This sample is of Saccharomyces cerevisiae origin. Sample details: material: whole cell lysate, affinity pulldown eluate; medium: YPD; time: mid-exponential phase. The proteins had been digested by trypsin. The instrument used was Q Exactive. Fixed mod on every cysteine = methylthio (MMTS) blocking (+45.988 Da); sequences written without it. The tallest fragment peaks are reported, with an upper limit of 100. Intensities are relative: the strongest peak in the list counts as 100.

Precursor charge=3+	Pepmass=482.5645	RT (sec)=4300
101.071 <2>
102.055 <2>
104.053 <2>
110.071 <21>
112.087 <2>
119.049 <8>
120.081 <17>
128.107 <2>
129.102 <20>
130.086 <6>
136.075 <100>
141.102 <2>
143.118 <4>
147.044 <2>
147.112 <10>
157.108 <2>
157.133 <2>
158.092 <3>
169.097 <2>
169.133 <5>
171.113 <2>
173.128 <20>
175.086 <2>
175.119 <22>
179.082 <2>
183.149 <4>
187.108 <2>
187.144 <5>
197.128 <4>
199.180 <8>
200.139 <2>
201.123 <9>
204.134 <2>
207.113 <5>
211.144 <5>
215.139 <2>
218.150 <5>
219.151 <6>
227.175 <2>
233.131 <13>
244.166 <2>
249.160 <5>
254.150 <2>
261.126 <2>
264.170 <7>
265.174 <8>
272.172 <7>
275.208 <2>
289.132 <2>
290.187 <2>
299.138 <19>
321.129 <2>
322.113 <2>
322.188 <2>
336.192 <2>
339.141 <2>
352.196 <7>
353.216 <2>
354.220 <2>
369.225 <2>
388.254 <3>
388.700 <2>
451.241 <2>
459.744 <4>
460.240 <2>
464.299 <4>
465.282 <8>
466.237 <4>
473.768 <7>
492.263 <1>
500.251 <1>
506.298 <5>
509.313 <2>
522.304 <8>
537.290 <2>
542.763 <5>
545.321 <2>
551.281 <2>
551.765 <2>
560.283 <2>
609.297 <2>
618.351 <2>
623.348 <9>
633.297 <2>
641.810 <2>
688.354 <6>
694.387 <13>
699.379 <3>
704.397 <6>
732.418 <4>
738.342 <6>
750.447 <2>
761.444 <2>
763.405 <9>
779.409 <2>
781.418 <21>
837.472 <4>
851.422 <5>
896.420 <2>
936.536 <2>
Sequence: YYSNHSATSIFR, near certain, 99%
Formula: C65H92N18O20
Calculated mass: 1444.6735 Da
Mass error: -1.3 ppm
Intensity explained: 50%
Backbone bonds with an ion: 9 of 11
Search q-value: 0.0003
Stretches of unproven order: S3-N4, S9-I10
Fragment ions:
136.075,imm(Y)
175.119,y1
781.418,y7
110.071,imm(H)
173.128,internal-SI-CO
299.138,a2
120.081,imm(F)
694.387,y6
763.405,y7-H2O
201.123,internal-SI
623.348,y5
522.304,y4
459.744,y8++
158.092,y1-NH3
339.141,internal-SNH
322.188,y2
641.810,y11++
112.087,imm(R-NH3)
551.765,y10-NH3++
560.283,y10++
551.281,y10-H2O++
157.108,y1-H2O
633.297,y11-NH3++
321.129,internal-SNH-H2O